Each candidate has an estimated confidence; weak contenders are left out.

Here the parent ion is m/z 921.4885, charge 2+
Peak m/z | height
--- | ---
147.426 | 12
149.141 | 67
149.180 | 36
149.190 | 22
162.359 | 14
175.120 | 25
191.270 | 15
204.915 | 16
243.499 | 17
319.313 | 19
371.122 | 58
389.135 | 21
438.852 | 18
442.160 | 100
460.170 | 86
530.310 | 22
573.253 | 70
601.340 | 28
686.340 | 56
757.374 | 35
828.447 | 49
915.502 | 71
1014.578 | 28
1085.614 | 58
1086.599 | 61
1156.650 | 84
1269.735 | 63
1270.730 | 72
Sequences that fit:
  [+27.9949]-SDGTAILAAVSNIAQNIR - 85%
  something else - 15%
Modifications: formylation on the N-terminus; Formula: C77H132N24O28; Calculated monoisotopic mass: 1840.9643 Da; Precursor error: -1.0 ppm; Intensity explained: 72%; Cleavages seen: 10 of 17; Observed mass: 1840.962 Da; Stretches of unproven order: S1-T4, S11-I13, Q15-I17
Peak identities:
175.120 → y1
530.310 → y4
601.340 → y5
915.502 → y8
1014.578 → y9
1085.614 → y10
1156.650 → y11
1269.735 → y12
389.135 → b4
460.170 → b5
573.253 → b6
686.340 → b7
757.374 → b8
371.122 → b4-H2O
442.160 → b5-H2O
1270.730 → y12 isotope

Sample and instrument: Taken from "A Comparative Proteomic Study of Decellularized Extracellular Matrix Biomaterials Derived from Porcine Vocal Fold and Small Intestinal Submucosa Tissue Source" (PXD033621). Source organism: Sus scrofa. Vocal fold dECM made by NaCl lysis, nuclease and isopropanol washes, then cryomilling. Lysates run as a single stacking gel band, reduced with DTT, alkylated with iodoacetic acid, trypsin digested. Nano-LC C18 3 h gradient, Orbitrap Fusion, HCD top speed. Sample conditions: material: vocal fold; treatment: decellularized. Protease for the digest: trypsin. Measurements were performed with Orbitrap Fusion as the instrument.